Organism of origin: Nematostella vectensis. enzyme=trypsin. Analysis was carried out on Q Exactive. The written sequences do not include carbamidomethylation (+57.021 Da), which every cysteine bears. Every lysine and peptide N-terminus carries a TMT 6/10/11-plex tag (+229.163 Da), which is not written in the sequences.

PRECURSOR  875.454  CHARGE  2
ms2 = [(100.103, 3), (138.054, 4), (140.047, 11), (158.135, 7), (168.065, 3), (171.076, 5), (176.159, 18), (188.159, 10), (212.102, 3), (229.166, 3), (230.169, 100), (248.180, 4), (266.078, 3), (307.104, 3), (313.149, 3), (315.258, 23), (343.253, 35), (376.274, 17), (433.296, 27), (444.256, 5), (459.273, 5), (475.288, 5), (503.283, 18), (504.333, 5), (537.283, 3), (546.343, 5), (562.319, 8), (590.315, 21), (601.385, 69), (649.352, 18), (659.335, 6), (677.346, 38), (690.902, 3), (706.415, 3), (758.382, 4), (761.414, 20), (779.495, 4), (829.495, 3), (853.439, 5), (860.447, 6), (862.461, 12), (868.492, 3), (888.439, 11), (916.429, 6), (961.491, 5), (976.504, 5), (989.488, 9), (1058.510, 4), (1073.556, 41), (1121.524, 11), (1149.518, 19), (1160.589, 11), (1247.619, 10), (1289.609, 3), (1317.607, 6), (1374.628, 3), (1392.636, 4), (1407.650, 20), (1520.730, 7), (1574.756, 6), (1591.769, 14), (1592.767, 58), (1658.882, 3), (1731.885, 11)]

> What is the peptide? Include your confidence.
1. ICSSPNTCPAGK (very high)

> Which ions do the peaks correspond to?
- intact tag, 230.169
- y4, 601.385
- y8, 1073.556
- b4, 677.346
- b1, 343.253
- y2, 433.296
- a1, 315.258
- b3, 590.315
- y5, 761.414
- y11, 1407.650
- b8, 1149.518
- b2, 503.283
- a4, 649.352
- y1, 376.274
- y6, 862.461
- a8, 1121.524
- b6, 888.439
- y9, 1160.589
- y10, 1247.619
- b7, 989.488
- a3, 562.319
- a6, 860.447
- b10, 1317.607
- b4-H2O, 659.335
- a2, 475.288
- y7, 976.504
- a7, 961.491
- y3, 504.333
- b11, 1374.628
- internal PNT, 313.149
- a10, 1289.609
- y8^2, 537.283
- internal PN, 212.102

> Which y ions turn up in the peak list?
y1, y2, y3, y4, y5, y6, y7, y8, y9, y10 and y11.

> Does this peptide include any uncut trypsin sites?
No missed sites.

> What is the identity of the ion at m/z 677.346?
For m/z 677.346, the assignment is b4: the first 4 residues (ICSS), charge 1+.

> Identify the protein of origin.
EGF-like domain-containing protein (NEMVEDRAFT_v1g182469, A7RVN4), residues 76 to 87.